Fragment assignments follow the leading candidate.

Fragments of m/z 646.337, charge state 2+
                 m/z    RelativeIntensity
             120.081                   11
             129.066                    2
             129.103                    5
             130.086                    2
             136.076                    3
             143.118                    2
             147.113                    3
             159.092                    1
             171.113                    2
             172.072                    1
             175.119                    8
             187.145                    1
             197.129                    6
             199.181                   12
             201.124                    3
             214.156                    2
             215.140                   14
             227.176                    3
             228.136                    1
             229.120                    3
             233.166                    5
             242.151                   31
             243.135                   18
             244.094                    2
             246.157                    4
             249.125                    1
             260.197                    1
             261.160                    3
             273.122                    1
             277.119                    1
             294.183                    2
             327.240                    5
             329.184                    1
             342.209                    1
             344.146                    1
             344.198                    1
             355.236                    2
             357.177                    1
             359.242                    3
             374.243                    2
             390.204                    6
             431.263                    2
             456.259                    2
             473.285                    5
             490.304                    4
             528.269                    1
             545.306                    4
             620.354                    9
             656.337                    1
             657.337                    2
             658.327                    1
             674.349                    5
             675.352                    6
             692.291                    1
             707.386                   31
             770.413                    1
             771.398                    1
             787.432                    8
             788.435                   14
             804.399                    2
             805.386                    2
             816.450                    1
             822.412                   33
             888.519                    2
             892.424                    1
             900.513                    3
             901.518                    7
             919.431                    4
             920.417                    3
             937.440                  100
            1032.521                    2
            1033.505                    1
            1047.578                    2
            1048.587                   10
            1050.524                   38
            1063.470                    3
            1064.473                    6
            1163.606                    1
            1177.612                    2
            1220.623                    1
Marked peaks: y1 at 175.12, y2 at 246.16, y3 at 359.24, y4 at 473.29, y5 at 620.35, y6 at 707.39, y7 at 822.41, y8 at 937.44, y9 at 1050.52, y10 at 1163.61, y11 at 1220.62, b2 at 129.07, b3 at 242.15, b4 at 355.24, y4-NH3 at 456.26, y7-H2O at 804.40, y7-NH3 at 805.39, y8-H2O at 919.43, y8-NH3 at 920.42, y9-H2O at 1032.52, y9-NH3 at 1033.51, a3 at 214.16, a4 at 327.24, int GL-CO at 143.12, int GL at 171.11, int LI-CO at 199.18, int ID-CO at 201.12, int LI at 227.18, int NL at 228.14, int ID at 229.12, int IDD at 344.15, Imm-F at 120.08
Assignment: AGLIDDSFNLAR
Posterior probability: 0.99
Close rivals: none
Mods: none | Molecular formula: C56H90N16O19 | Monoisotopic mass: 1290.6568 Da | Bond coverage: 11 of 11 | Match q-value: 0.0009 | Residues whose order the peaks leave open: none

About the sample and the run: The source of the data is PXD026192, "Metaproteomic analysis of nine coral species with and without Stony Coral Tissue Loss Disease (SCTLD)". Sample details: organism: Pseudodiploria clivosa; material: coral nubbin (tissue with skeleton). Protease for the digest: trypsin. Data acquired on Orbitrap Fusion Lumos.